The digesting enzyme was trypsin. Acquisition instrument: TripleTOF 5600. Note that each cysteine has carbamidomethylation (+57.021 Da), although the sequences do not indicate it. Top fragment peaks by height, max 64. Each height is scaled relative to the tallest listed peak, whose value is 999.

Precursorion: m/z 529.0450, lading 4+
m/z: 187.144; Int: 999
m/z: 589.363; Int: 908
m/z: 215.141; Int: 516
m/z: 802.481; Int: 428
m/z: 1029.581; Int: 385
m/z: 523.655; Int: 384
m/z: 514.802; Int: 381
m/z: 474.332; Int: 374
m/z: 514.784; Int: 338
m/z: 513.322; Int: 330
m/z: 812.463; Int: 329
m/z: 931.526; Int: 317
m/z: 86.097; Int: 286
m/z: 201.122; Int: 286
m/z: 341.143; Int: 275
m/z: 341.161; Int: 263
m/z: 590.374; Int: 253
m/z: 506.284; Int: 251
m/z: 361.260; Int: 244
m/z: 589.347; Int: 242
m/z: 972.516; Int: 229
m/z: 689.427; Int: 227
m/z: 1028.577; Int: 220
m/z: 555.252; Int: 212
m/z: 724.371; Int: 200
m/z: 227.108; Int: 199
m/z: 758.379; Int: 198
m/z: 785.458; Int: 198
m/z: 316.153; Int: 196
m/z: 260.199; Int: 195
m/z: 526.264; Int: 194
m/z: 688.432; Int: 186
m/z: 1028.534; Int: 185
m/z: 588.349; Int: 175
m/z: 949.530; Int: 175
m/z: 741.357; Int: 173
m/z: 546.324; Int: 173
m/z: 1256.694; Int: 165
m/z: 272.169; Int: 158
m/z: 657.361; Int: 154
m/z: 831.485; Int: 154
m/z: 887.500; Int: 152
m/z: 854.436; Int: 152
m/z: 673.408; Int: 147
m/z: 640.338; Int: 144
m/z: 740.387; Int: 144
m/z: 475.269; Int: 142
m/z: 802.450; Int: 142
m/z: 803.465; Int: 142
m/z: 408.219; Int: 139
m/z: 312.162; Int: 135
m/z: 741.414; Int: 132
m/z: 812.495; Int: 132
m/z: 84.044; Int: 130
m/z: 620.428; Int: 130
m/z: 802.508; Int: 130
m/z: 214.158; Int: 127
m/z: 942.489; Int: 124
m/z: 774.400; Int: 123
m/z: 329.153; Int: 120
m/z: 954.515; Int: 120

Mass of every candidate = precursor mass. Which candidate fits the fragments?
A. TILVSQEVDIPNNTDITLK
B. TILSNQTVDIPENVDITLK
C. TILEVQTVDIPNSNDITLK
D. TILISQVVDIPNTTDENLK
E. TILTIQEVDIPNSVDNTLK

Best fit: B

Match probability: 99%
Peak annotations: 260.20 [y2] | 474.33 [y4] | 589.36 [y5] | 688.43 [y6] | 802.48 [y7] | 931.53 [y8] | 1028.58 [y9] | 514.78 [y9²⁺] | 1256.69 [y11] | 215.14 [b2] | 657.36 [b6] | 972.52 [b9] | 785.46 [y7-NH3] | 506.28 [y9-NH3²⁺] | 640.34 [b6-NH3] | 740.39 [b7-H2O] | 954.52 [b9-H2O] | 187.14 [a2] | 316.15 [internal TVD] | 555.25 [internal PENVD] | 84.04 [Imm-E-H2O] | 86.10 [Imm-L/I]